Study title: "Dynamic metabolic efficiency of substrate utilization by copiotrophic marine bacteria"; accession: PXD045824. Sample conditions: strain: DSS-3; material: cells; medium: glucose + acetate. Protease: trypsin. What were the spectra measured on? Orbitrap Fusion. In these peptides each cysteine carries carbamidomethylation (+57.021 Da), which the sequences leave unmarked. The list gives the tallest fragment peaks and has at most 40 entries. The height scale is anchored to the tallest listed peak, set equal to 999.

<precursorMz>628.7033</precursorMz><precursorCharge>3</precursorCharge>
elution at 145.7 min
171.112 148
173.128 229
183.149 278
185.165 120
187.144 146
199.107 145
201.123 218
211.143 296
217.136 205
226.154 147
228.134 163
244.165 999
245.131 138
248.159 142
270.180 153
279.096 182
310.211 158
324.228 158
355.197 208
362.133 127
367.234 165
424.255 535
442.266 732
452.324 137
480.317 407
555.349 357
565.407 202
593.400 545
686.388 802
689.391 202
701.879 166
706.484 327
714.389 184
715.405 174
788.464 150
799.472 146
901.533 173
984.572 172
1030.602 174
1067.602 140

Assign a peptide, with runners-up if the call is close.
LPIVGLIYDTIMIPTPK (confidence 99%)

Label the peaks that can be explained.
171.112 internal-GL; 183.149 a2; 199.107 internal-PT; 211.143 b2; 217.136 internal-IM-CO; 226.154 y2-H2O; 244.165 y2; 245.131 internal-IM; 270.180 internal-IVG; 279.096 internal-YD; 310.211 internal-PIV; 324.228 b3; 367.234 internal-PIVG; 424.255 y4-H2O; 442.266 y4; 452.324 a5; 480.317 b5; 555.349 y5; 565.407 a6; 593.400 b6; 686.388 y6; 706.484 b7; 799.472 y7; 984.572 b9; 1067.602 b10-H2O

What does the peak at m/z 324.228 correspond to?
The peak at m/z 324.228 is the ion b3, which here means the first 3 residues (LPI), charge 1+.

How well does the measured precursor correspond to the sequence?
Since the calculated m/z is 628.7020, the error works out to +2.1 ppm.